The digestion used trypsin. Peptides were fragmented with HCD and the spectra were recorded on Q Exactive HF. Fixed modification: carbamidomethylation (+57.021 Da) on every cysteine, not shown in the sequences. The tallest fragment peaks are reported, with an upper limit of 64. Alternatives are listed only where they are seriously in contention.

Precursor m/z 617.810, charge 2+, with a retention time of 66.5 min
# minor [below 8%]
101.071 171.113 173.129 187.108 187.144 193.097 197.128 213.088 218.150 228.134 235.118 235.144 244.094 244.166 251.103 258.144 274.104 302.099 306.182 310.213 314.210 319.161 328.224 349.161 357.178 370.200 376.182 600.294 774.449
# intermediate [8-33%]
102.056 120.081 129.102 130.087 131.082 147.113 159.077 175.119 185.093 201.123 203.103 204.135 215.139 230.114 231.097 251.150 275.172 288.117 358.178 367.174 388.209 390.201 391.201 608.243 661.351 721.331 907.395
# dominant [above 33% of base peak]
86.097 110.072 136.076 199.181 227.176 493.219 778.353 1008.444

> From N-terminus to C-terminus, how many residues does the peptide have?
11 residues.

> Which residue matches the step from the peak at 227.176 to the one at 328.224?
They sit 101.048 apart, and that matches threonine (T) (residue mass 101.048).

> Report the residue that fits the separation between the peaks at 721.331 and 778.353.
The separation is 57.022, consistent with glycine (G) at residue mass 57.021.

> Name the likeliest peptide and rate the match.
1. LLTEGIDGCTR	99%

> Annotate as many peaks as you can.
ion	m/z
imm. L/I	86.10
a2	199.18
y7	778.35
y9	1008.44
y4	493.22
b2	227.18
y5	608.24
y1	175.12
y8	907.40
internal TE-CO	203.10
internal TE	231.10
internal TEG	288.12
imm. E	102.06
y6	721.33
internal LT	215.14
internal LT-CO	187.14
b3	328.22
b3-H2O	310.21
internal LT-H2O	197.13
internal TE-H2O	213.09
internal GI	171.11

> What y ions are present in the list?
y1, y4, y5, y6, y7, y8 and y9.

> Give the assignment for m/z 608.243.
m/z 608.243 is assigned as y5, that is, the last 5 residues (DGCTR), charge 1+.

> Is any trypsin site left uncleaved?
No, none.

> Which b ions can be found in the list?
b2 and b3.